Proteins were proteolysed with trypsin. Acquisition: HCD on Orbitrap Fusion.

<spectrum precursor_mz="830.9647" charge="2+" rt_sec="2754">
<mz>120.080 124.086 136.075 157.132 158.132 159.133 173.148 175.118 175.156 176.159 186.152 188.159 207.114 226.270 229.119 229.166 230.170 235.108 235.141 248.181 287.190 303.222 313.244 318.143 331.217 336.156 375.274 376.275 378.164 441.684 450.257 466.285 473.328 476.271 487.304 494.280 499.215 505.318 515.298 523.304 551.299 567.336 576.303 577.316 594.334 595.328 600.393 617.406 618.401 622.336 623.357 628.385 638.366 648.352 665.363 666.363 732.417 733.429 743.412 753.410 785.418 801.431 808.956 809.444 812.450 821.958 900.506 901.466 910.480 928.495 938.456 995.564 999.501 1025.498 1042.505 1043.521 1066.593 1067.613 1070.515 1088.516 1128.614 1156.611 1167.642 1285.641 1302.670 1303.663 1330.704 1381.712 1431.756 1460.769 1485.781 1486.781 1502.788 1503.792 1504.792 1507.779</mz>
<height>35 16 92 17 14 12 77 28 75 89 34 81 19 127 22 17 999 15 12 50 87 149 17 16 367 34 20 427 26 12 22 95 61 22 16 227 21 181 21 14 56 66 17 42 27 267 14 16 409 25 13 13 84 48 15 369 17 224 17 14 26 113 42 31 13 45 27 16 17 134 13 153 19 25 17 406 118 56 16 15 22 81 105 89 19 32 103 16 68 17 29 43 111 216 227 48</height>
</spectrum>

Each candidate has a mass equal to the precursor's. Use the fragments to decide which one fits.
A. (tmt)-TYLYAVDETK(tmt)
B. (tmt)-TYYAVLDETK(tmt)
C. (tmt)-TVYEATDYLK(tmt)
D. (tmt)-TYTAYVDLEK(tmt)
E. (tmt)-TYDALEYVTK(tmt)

Option D, (tmt)-TYTAYVDLEK(tmt).

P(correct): 99%
Fragment ions: 376.275 y1 | 505.318 y2 | 618.401 y3 | 733.429 y4 | 995.564 y6 | 1066.593 y7 | 1167.642 y8 | 1330.704 y9 | 331.217 b1 | 494.280 b2 | 595.328 b3 | 666.363 b4 | 928.495 b6 | 1043.521 b7 | 1156.611 b8 | 1285.641 b9 | 487.304 y2-H2O | 600.393 y3-H2O | 476.271 b2-H2O | 577.316 b3-H2O | 648.352 b4-H2O | 910.480 b6-H2O | 303.222 a1 | 466.285 a2 | 567.336 a3 | 638.366 a4 | 900.506 a6 | 1128.614 a8 | 821.958 precursor-H2O²⁺ | 207.114 int. AY-CO | 229.119 int. DL | 235.108 int. AY | 318.143 int. YTA-H2O | 336.156 int. YTA | 378.164 int. YVD | 499.215 int. YTAY | 136.075 imm Y | 230.170 whole tag